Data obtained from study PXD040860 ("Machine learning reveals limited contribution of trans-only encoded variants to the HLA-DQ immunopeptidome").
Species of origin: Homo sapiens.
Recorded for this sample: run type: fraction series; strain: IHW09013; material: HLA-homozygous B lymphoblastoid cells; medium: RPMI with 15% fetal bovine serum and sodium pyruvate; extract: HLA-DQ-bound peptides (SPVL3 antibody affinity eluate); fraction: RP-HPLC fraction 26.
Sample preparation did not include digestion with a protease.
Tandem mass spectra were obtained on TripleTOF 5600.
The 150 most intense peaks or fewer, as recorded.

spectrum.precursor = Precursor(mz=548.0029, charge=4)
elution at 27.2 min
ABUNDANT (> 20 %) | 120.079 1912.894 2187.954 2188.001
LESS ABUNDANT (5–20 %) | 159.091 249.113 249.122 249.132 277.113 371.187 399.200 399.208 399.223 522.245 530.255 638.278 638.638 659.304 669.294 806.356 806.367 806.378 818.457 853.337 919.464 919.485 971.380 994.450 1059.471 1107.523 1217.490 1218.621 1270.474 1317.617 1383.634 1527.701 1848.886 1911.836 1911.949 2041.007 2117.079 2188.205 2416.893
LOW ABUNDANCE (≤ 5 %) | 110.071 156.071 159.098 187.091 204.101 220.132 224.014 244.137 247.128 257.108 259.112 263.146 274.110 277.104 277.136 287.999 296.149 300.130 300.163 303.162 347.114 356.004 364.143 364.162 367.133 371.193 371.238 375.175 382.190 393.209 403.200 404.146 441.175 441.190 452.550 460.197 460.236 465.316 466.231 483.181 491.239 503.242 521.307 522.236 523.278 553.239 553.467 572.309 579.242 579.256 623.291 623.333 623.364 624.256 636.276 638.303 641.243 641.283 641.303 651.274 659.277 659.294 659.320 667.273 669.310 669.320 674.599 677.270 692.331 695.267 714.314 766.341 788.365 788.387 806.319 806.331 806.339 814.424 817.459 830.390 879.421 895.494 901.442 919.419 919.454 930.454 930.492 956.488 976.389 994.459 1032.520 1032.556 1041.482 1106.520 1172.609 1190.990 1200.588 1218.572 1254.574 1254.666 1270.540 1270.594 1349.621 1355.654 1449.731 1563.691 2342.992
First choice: FESWM[Oxidation]HHWLLFEMSRH
ID confidence: 95%
Elemental formula: C102H137N27O24S2
Calculated monoisotopic mass: 2187.9771 Da
Precursor mass error: +2.5 ppm
Order not shown by the fragments: F1-E2, W4-H6, S14-R15
Ions assigned:
imm H: 110.071
imm F: 120.079
y1: 156.071
imm W: 159.091
a2: 249.122
y4-NH3(2+): 257.108
b2-H2O: 259.112
b2: 277.113
b3: 364.143
y3-NH3: 382.190
y3: 399.208
y10(3+): 452.550
y7(2+): 460.236
y4: 530.255
b8(2+): 579.242
y14(3+): 638.303
y14(3+)+i: 638.638
y5-H2O: 641.283
y5: 659.304
y10-H2O(2+): 669.320
b10(2+): 692.331
y6-H2O: 788.365
y6: 806.356
b12(2+): 830.390
y7-H2O: 901.442
y7: 919.454
b7: 971.380
y8: 1032.520
y9-H2O: 1200.588
y9: 1218.621
b9: 1270.540
y10: 1355.654
b10: 1383.634
y14-CH4SO: 1848.886
y14: 1912.894